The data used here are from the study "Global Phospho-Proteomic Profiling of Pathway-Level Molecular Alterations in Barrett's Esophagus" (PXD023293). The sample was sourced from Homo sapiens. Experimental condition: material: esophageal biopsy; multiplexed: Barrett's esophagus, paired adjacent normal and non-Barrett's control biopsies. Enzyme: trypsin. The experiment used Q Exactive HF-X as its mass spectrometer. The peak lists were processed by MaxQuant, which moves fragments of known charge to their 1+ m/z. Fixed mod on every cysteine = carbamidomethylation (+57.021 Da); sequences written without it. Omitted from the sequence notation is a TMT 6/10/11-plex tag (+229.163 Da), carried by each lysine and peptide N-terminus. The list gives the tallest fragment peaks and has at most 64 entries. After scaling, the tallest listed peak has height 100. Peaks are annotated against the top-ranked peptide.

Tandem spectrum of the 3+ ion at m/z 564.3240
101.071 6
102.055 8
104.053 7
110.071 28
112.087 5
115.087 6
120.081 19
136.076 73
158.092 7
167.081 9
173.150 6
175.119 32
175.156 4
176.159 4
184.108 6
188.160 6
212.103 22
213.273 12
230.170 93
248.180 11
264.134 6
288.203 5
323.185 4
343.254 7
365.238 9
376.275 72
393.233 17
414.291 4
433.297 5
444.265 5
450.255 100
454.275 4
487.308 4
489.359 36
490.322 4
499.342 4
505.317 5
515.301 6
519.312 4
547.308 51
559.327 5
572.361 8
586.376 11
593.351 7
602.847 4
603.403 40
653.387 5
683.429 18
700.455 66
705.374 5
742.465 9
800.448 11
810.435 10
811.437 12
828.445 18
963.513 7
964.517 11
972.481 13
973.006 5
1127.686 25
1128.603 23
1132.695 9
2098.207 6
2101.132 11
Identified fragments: Y immonium = 136.076; int(PN-CO) = 184.108; int(PN) = 212.103; intact tag = 230.170; a1 = 365.238; y1 = 376.275; b1 = 393.233; b2 = 450.255; y2 = 489.359; y7-H2O++ = 515.301; a3 = 519.312; b3 = 547.308; y3-NH3 = 586.376; y3 = 603.403; y4-NH3 = 683.429; y4 = 700.455; a6 = 800.448; b6-H2O = 810.435; b6 = 828.445
Leading candidate: YGPPPSYPNLK (confidence 99%)
Mods: only the fixed ones
Molecular formula: C75[13C]8H125N15[15N]2O20
Precursor error: +0.3 ppm
Species: Homo sapiens
Observed mass: 1689.950 Da
Order not fixed by the main ion series: P4-S6